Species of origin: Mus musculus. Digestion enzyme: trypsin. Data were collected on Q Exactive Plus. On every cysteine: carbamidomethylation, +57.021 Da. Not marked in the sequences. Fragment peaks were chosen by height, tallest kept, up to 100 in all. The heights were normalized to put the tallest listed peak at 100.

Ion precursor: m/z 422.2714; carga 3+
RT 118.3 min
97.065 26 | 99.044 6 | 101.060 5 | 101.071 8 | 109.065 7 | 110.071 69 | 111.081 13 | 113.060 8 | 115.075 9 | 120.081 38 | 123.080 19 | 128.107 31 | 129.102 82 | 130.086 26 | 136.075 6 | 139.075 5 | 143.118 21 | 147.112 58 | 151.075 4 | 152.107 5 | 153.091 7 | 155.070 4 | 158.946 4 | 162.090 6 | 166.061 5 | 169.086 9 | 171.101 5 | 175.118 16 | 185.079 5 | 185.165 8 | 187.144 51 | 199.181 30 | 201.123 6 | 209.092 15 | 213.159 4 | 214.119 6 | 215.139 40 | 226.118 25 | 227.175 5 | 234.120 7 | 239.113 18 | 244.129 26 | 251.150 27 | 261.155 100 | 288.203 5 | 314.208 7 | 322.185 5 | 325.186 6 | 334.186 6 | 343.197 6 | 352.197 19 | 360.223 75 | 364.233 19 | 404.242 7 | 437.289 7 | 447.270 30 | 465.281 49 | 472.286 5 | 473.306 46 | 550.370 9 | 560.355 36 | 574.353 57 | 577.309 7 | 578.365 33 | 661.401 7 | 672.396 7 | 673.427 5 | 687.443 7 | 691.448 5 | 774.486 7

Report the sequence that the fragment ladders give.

The precursor at m/z 422.2714, charge 3+, has a neutral mass of 1263.792 Da.

With water plus a proton (19.018) as the starting point, the y ladder from the C-terminus reads:
y1 147.112: +128.094 = K
y2 261.155: +114.043 = N
y3 360.223: +99.068 = V
y4 473.306: +113.083 = L/I
y5 574.353: +101.047 = T
y6 687.443: +113.090 = L/I
Gap between the last y ion and the whole peptide (MH+): 577.36 = an unassigned stretch

b ladder from the N-terminus, baseline proton = 1.007:
b2 227.175: +226.168 = a mass that would fit L/I + L/I
b3 364.233: +137.058 = H
b4 465.281: +101.048 = T
b5 578.365: +113.084 = L/I
b6 691.448: +113.083 = L/I

That gives <gap 226.168>HTLLTLVNK; these steps do not settle the rest. Each L may be isoleucine.

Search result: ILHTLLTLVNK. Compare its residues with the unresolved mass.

IL accounts for the 226.168 gap (calc. 226.168).
Whole peptide: calculated 1263.791 Da, measured 1263.792.

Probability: 0.99
Labelled peaks:
261.16 → y2
129.10 → y1-H2O
360.22 → y3
110.07 → immonium H
147.11 → y1
574.35 → y5
187.14 → int. TL-CO
465.28 → b4
473.31 → y4
215.14 → int. TL
560.36 → b5-H2O
578.37 → b5
447.27 → b4-H2O
199.18 → a2
251.15 → int. LH
130.09 → y1-NH3
244.13 → y2-NH3
364.23 → b3
352.20 → int. LHT
239.11 → int. HT
550.37 → a5
185.17 → int. LV-CO
437.29 → a4
774.49 → b7-H2O
687.44 → y6
314.21 → int. TLV
334.19 → int. LHT-H2O
214.12 → int. VN
343.20 → y3-NH3
227.18 → b2
691.45 → b6
213.16 → int. LV